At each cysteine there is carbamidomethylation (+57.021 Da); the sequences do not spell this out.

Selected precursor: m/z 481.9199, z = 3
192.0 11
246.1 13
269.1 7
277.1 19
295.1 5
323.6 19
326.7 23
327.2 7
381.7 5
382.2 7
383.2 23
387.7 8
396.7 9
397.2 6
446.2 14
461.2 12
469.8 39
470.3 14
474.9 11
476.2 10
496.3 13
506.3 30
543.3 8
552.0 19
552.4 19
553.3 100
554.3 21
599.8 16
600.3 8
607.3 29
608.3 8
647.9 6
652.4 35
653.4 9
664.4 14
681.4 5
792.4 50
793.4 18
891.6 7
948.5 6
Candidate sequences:
1) RAYDTGQVGLHAR | 0.99
Theoretical neutral mass: 1442.7379 Da | Mass error: +0.0 ppm | Matched intensity: 82% | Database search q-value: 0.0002 | Observed mass: 1442.738 Da | Order taken from the database: R1-D4, A12-R13
Fragment assignments:
553.3 y5+
792.4 b7+
469.8 y9++
652.4 y6+
506.3 b4+
607.3 b5+
383.2 y3+
326.7 y6++
554.3 y5+ iso1
323.6 b6-H2O++
277.1 y5++
793.4 b7+ iso1
599.8 b11++ or y11-H2O++
664.4 b6+
446.2 b8++
246.1 y2+
496.3 y4+
192.0 y3++
474.9 b9++
476.2 parent-H2O+++
396.7 b7++
653.4 y6+ iso1
387.7 b7-H2O++
608.3 b5+ iso1
891.6 b8+
948.5 b9+
381.7 y7-H2O++

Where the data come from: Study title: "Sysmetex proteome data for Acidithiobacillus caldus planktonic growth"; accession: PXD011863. Biological source: Acidithiobacillus caldus. The sample: material: planktonic cells. The digesting enzyme was trypsin. For these measurements the instrument was LTQ Orbitrap Elite. Fragment tolerance: 0.5 m/z.